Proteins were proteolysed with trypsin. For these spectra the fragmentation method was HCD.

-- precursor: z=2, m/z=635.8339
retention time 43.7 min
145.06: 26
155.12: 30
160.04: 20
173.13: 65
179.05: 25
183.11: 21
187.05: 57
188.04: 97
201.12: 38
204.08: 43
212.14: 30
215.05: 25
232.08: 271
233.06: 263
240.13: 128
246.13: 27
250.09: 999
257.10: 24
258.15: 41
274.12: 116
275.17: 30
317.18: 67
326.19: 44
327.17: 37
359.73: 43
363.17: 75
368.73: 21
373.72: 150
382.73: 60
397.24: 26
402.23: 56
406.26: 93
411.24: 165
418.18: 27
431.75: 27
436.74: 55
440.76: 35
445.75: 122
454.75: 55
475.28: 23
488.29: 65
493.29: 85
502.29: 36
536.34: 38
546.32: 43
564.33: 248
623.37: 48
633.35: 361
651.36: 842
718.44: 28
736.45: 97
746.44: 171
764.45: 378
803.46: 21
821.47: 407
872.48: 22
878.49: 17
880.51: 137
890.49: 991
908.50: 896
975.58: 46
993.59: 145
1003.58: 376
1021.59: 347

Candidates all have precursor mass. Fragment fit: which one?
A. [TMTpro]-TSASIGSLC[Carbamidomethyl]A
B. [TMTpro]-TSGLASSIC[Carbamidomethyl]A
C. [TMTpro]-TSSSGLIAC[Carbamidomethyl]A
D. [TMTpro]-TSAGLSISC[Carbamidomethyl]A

A = [TMTpro]-TSASIGSLC[Carbamidomethyl]A. Ion types: b and y; matched: 10 for A, 7 for B, 4 for C and 6 for D.

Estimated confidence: near certain
Annotated peaks: 250.09 is y2 | 890.49 is b7-18 | 908.50 is b7 | 651.36 is b4 | 821.47 is b6 | 764.45 is b5 | 1003.58 is b8-18 | 633.35 is b4-18 | 1021.59 is b8 | 232.08 is y2-18 | 564.33 is b3 | 746.44 is b5-18 | 993.59 is a8 | 880.51 is a7 | 240.13 is int SIG-18 | 274.12 is int LC[Carbamidomethyl] | 736.45 is a5 | 406.26 is b1 | 493.29 is b2 | 363.17 is y3 | 173.13 is int SI-28 | 623.37 is a4 | 546.32 is b3-18 | 258.15 is int SIG | 536.34 is a3 | 201.12 is int SI | 246.13 is int LC[Carbamidomethyl]-28 | 418.18 is int GSLC[Carbamidomethyl] | 145.06 is int GS | 475.28 is b2-18 | 183.11 is int SI-18 | 803.46 is b6-18